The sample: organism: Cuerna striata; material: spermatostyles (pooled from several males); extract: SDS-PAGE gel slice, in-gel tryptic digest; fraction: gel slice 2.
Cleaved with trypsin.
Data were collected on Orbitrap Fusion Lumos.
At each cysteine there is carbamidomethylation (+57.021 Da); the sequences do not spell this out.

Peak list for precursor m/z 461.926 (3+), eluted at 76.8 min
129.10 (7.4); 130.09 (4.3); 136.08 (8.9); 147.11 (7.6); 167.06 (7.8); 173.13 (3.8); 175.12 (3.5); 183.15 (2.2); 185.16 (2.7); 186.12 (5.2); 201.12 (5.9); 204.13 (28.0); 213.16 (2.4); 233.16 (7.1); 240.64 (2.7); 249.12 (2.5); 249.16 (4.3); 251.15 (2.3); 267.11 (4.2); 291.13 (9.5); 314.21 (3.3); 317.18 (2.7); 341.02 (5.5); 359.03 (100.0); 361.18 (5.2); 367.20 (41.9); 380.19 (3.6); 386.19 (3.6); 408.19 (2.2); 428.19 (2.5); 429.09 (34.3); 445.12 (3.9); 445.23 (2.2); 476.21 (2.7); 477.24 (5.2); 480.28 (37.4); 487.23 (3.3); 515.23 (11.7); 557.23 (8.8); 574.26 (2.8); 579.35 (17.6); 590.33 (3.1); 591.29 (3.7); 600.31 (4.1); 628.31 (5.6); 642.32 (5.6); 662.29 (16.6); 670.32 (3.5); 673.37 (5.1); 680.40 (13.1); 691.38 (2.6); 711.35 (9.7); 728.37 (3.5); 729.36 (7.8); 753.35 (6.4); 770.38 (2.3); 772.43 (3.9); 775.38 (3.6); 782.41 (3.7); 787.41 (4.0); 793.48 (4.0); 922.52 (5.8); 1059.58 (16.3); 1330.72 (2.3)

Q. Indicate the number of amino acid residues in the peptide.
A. 12 residues in total.

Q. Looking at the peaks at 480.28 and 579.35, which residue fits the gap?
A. Here the gap is 99.07, a match for valine (V) with its residue mass of 99.07.

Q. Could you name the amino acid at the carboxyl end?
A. Lysine (K).

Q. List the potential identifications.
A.
1. NPIHELTVLYGK - firm, 99%

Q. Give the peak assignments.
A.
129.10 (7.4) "y1-H2O"; 130.09 (4.3) "y1-NH3"; 136.08 (8.9) "Y immonium"; 147.11 (7.6) "y1"; 167.06 (7.8) "?"; 173.13 (3.8) "?"; 175.12 (3.5) "?"; 183.15 (2.2) "?"; 185.16 (2.7) "?"; 186.12 (5.2) "y2-H2O"; 201.12 (5.9) "?"; 204.13 (28.0) "y2"; 213.16 (2.4) "?"; 233.16 (7.1) "?"; 240.64 (2.7) "y4++"; 249.12 (2.5) "?"; 249.16 (4.3) "?"; 251.15 (2.3) "?"; 267.11 (4.2) "?"; 291.13 (9.5) "?"; 314.21 (3.3) "int LTV"; 317.18 (2.7) "?"; 341.02 (5.5) "?"; 359.03 (100.0) "?"; 361.18 (5.2) "?"; 367.20 (41.9) "y3"; 380.19 (3.6) "int IHE"; 386.19 (3.6) "?"; 408.19 (2.2) "?"; 428.19 (2.5) "?"; 429.09 (34.3) "?"; 445.12 (3.9) "?"; 445.23 (2.2) "?"; 476.21 (2.7) "?"; 477.24 (5.2) "int PIHE"; 480.28 (37.4) "y4"; 487.23 (3.3) "?"; 515.23 (11.7) "?"; 557.23 (8.8) "?"; 574.26 (2.8) "b5-NH3"; 579.35 (17.6) "y5"; 590.33 (3.1) "int PIHEL"; 591.29 (3.7) "b5"; 600.31 (4.1) "?"; 628.31 (5.6) "?"; 642.32 (5.6) "?"; 662.29 (16.6) "?"; 670.32 (3.5) "?"; 673.37 (5.1) "?"; 680.40 (13.1) "y6"; 691.38 (2.6) "int PIHELT"; 711.35 (9.7) "?"; 728.37 (3.5) "?"; 729.36 (7.8) "?"; 753.35 (6.4) "?"; 770.38 (2.3) "?"; 772.43 (3.9) "?"; 775.38 (3.6) "?"; 782.41 (3.7) "?"; 787.41 (4.0) "b7-H2O"; 793.48 (4.0) "y7"; 922.52 (5.8) "y8"; 1059.58 (16.3) "y9"; 1330.72 (2.3) "?"

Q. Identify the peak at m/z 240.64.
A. Ion: y4++. m/z: 240.64. Corresponds to the last 4 residues (LYGK), charge 2+.

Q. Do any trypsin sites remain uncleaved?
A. No.

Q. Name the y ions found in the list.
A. y1, y2, y3, y4, y5, y6, y7, y8 and y9.